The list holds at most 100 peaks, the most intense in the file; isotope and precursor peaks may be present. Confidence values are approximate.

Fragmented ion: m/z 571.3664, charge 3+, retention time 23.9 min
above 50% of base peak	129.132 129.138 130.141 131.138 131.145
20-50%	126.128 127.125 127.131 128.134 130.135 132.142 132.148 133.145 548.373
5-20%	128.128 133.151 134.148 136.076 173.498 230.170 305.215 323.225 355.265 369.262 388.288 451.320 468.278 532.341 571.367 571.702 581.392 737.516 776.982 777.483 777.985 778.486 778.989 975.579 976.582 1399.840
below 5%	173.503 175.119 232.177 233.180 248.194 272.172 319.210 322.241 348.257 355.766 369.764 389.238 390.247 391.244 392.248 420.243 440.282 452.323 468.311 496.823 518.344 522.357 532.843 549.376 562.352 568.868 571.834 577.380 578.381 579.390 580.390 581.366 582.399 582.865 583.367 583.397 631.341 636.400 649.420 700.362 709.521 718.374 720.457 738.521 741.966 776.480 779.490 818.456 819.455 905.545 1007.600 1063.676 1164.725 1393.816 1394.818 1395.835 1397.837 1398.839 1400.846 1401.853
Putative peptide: [+304.2071]-K[+304.2071]PTGATPK[+304.2071]
Posterior probability: 99%
Elemental formula: C59[13C]21H137N13[15N]6O20 | Error: -2.3 ppm | Intensity explained: 78% | Bonds covered: 6 of 7 | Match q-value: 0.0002
Ions assigned:
reporter: 126.128
reporter: 127.125
reporter: 127.131
reporter: 128.128
reporter: 128.134
reporter: 129.132
reporter: 129.138
reporter: 130.135
reporter: 130.141
reporter: 131.138
reporter: 131.145
reporter: 132.142
reporter: 132.148
reporter: 133.145
reporter: 133.151
reporter: 134.148
cleaved tag: 305.215
b1++: 369.262
b1++ isotope: 369.764
y1: 451.320
y1 isotope: 452.323
b3++: 468.311
b4++: 496.823
b5++: 532.341
b5++ isotope: 532.843
y2: 548.373
y2 isotope: 549.376
p+++: 571.367
p+++ isotope: 571.702
b6++: 582.865
b6++ isotope: 583.367
y3: 649.420
a1: 709.521
y4: 720.457
b1: 737.516
b1 isotope: 738.521
y5: 777.483
y7: 975.579
y7 isotope: 976.582
b5: 1063.676
b6: 1164.725

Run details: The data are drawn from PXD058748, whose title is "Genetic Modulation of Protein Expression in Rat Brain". The material is from Rattus norvegicus. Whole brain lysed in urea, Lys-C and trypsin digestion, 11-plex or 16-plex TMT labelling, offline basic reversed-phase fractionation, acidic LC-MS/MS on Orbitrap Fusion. The sample: material: whole brain. Proteolysis: trypsin. Run on Orbitrap Fusion, fragmented with HCD.